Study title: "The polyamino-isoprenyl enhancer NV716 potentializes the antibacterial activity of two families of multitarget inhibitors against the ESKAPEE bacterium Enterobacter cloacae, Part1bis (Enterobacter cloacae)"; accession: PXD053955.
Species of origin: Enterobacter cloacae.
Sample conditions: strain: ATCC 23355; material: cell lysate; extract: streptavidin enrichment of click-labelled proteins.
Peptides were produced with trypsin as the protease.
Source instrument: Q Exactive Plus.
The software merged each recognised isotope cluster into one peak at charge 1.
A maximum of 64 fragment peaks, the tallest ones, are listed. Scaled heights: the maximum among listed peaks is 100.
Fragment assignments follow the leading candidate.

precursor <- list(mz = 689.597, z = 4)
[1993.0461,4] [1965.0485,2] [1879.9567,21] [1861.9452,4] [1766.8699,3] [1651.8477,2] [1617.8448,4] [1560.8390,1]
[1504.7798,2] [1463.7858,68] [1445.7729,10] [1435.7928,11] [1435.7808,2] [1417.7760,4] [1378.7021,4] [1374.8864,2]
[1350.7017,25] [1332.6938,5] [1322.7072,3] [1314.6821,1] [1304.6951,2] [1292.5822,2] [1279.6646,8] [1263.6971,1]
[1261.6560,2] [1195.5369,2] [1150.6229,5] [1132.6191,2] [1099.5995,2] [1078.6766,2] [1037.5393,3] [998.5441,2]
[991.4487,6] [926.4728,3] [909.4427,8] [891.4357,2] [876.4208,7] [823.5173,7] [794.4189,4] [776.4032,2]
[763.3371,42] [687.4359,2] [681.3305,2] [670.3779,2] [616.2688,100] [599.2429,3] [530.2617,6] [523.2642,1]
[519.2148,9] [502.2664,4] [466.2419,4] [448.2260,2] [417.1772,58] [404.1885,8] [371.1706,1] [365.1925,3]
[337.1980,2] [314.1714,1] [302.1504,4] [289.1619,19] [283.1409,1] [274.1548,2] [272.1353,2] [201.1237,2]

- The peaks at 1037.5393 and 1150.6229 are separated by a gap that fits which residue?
  The separation is 113.0836, consistent with leucine or isoleucine (L/I) at residue mass 113.0841.

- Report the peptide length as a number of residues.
  It has 26 residues.

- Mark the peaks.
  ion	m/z
y2	289.1619
y3	404.1885
y4	519.2148
y5	616.2688
y6	763.3371
y7	876.4208
y8	991.4487
y10	1195.5369
y11	1292.5822
b4	365.1925
b5	466.2419
b6	523.2642
b8	681.3305
b9	794.4189
b10	909.4427
b11	1037.5393
b12	1150.6229
b13	1279.6646
b14	1350.7017
b15	1463.7858
b16	1560.8390
b19	1879.9567
b20	1993.0461
y2-NH3	272.1353
y5-NH3	599.2429
b5-H2O	448.2260
b9-H2O	776.4032
b10-H2O	891.4357
b12-H2O	1132.6191
b13-H2O	1261.6560
b14-H2O	1332.6938
b15-H2O	1445.7729
b19-H2O	1861.9452
a4	337.1980
a14	1322.7072
a15	1435.7928
a20	1965.0485
internal PGF	302.1504
internal LEA	314.1714
internal PGFD	417.1772
internal PGFDI	530.2617

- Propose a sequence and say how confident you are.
  GLGHTGGTLDKLEAIPGFDIFPDDNR, 99%

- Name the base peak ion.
  The peak at m/z 616.2688 is assigned to y5, which represents the last 5 residues (PDDNR), charge 1+.

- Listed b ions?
  b4, b5, b6, b8, b9, b10, b11, b12, b13, b14, b15, b16, b19 and b20.

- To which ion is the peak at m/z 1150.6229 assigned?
  That's b12 at m/z 1150.6229, in other words the first 12 residues (GLGHTGGTLDKL), charge 1+.